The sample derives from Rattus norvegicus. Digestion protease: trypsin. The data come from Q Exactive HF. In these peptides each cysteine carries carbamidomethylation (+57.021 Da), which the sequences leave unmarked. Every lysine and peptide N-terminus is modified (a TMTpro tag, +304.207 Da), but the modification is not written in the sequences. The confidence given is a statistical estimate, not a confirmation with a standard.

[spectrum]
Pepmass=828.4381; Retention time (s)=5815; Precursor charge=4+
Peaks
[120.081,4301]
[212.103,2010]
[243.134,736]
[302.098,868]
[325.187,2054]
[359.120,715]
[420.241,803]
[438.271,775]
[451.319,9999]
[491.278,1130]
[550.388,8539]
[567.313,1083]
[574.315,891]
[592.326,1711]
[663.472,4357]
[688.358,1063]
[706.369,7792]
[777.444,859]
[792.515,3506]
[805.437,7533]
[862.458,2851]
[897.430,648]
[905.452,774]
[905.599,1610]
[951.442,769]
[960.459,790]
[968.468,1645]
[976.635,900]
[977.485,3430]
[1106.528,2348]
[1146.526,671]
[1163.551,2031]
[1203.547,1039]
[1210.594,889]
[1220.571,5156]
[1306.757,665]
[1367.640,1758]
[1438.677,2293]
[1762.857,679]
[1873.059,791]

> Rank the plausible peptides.
DATNVGDEGGFAPNILENSEALELVK - 99%

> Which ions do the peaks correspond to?
120.081 Imm-F, 212.103 PN internal, 243.134 LE internal, 302.098 GDE internal, 325.187 PNI internal, 359.120 GDEG internal, 420.241 b1, 438.271 PNIL internal, 451.319 y1, 491.278 b2, 550.388 y2, 567.313 PNILE internal, 574.315 b3-H2O, 592.326 b3, 663.472 y3, 688.358 b4-H2O, 706.369 b4, 777.444 a5, 792.515 y4, 805.437 b5, 862.458 b6, 905.599 y5, 960.459 b7-NH3, 976.635 y6, 977.485 b7, 1106.528 b8, 1146.526 b9-NH3, 1163.551 b9, 1203.547 b10-NH3, 1220.571 b10, 1306.757 y9, 1367.640 b11, 1438.677 b12, 1762.857 b15, 1873.059 y14

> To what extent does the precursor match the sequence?
The expected m/z is 828.4379, making the error +0.2 ppm.

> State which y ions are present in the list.
y1, y2, y3, y4, y5, y6, y9 and y14.

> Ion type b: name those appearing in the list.
b1, b2, b3, b4, b5, b6, b7, b8, b9, b10, b11, b12 and b15.